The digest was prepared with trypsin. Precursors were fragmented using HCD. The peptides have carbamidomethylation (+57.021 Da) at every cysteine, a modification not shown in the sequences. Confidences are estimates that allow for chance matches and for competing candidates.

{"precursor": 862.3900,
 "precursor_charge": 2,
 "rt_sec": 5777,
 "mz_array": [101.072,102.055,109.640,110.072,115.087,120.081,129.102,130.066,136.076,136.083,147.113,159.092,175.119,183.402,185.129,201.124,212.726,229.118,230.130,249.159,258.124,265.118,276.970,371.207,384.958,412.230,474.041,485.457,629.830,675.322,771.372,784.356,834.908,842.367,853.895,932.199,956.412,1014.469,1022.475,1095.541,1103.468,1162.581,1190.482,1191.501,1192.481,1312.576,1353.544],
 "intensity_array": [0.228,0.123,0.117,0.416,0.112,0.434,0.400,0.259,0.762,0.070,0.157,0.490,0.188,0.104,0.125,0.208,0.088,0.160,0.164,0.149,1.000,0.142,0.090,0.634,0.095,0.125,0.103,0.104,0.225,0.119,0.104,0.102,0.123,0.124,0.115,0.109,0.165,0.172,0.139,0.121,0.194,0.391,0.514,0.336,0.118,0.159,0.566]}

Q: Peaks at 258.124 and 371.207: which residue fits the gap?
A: It works out to 113.083, which fits leucine or isoleucine (L/I) (residue mass 113.084).

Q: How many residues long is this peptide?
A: 14 residues.

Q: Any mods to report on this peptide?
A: No, none.

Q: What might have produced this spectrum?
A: WALYSFNDGEEHQK, 99%

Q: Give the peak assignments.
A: Imm-Q = 101.072, Imm-E = 102.055, Imm-H = 110.072, Imm-F = 120.081, y(1)-H2O = 129.102, Imm-Y = 136.076, y(1) = 147.113, Imm-W = 159.092, internal AL = 185.129, a(2) = 230.130, b(2) = 258.124, b(3) = 371.207, y(3) = 412.230, y(7) = 842.367, y(8) = 956.412, y(9) = 1103.468, y(11) = 1353.544

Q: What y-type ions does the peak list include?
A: y1, y3, y7, y8, y9 and y11.

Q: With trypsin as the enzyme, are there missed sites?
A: It has none.

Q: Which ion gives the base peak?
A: m/z 258.124 is labelled b(2), which refers to the first 2 residues (WA), charge 1+.

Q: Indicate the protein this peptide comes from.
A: Leucine-rich repeat serine/threonine-protein kinase 2 (LRRK2, Q5S007), residues 1811 to 1824.